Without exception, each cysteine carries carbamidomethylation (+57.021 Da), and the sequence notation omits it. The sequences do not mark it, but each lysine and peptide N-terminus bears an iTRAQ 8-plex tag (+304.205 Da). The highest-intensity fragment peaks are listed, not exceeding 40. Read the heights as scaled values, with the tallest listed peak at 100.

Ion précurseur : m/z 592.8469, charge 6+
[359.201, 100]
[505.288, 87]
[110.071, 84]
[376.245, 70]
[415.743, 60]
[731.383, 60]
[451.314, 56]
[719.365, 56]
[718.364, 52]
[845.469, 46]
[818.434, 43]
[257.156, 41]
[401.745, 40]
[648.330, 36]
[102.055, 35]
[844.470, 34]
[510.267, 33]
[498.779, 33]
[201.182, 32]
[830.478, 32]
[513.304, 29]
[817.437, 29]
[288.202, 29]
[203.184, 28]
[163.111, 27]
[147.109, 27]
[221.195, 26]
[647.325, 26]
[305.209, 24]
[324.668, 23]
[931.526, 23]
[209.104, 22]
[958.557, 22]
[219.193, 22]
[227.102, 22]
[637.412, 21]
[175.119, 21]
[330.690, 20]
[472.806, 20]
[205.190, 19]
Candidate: AHFGLPSVEAEDKEGKPPISVK
Probability: 0.90
Close rivals: nothing close
Modified residues: only the fixed ones; Chemical formula: C133[13C]28H263N39[15N]4O45; Monoisotopic mass: 3551.0434 Da; Share of listed intensity explained: 41%; Backbone bonds with an ion: 8 of 21; Precursor neutral mass: 3551.038 Da; Stretches of unproven order: P6-K16, P17-I19, S20-V21
What each peak is: 102.055 [imm. E]; 110.071 [imm. H]; 257.156 [b_2^2]; 305.209 [tag ion]; 330.690 [b_3^2]; 359.201 [b_4^2]; 376.245 [b_1]; 415.743 [b_5^2]; 451.314 [y_1]; 472.806 [y_6^2]; 498.779 [b_7-18^2]; 513.304 [b_2]; 637.412 [y_3]; 830.478 [b_5]
Likely co-fragmented peptide: AEPELLVAHAYTR/3 at m/z 592.00, with 175.119 [y_1]; 505.288 [b_2]; 510.267 [y_4]; 647.325 [y_5]; 731.383 [b_4]; 844.470 [b_5]

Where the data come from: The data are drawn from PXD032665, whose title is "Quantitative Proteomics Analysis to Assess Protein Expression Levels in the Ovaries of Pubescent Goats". The sample originates from Capra hircus. Sample details: strain: Anhui white goat; material: ovary; itraq mix: prepubertal and pubertal ovaries. The digest was prepared with trypsin. These spectra were measured on Q Exactive HF.